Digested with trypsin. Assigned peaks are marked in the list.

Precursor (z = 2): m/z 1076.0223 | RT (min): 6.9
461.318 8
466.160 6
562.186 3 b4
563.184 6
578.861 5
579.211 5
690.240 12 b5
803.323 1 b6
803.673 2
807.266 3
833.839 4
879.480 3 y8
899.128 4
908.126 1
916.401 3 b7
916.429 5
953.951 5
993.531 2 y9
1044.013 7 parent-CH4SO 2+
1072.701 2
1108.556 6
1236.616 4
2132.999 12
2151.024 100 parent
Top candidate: [Acetyl]-M[Oxidation]ENEQIIQNNDTTTSVKK (0.90)
Mods: acetylation on the N-terminus and oxidation on M1; Molecular formula: C87H147N25O36S; Calculated mass: 2150.0161 Da; Share of listed intensity explained: 63%; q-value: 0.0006; Source protein: 60S ribosomal protein L35ae, putative (PBK173_000186900, A0A0Y9WHX1); Precursor neutral mass: 2150.030 Da; Order not fixed by the main ion series: M1-E4, Q8-N9, D11-K18